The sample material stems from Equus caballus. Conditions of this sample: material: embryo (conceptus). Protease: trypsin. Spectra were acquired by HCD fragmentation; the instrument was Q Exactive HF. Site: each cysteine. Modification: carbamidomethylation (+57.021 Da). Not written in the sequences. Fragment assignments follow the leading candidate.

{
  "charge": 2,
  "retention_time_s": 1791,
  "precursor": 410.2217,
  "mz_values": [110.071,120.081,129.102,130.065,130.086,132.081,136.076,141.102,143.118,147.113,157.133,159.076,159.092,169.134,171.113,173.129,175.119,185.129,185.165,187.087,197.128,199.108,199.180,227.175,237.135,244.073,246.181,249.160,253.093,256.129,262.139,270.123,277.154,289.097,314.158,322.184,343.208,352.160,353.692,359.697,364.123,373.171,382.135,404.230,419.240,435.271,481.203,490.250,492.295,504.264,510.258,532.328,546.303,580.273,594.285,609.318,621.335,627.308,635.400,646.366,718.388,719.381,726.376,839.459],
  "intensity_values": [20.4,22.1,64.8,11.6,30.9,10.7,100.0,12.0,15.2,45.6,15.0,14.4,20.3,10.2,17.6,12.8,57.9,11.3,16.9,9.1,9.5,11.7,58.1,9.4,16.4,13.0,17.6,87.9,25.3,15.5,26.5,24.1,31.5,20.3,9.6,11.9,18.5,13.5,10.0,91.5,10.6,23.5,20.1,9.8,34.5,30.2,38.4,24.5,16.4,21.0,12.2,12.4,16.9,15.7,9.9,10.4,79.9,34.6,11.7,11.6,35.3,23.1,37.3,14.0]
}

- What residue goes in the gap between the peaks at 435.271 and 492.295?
  Peak-to-peak difference 57.024; matches glycine (G), residue mass 57.021.

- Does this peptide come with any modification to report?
  No reportable modification.

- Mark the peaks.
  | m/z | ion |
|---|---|
| 120.08 | immonium F |
| 171.11 | a2 |
| 175.12 | y1 |
| 199.11 | b2 |
| 322.18 | y2 |
| 359.70 | y6(2+) |
| 435.27 | y3 |
| 492.30 | y4 |
| 621.34 | y5 |
| 627.31 | b6-H2O |
| 718.39 | y6 |

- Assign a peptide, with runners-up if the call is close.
  TPEGLFR 99%

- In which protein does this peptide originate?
  C2H2-type domain-containing protein (A0A3Q2LEG0), residues 378 to 384.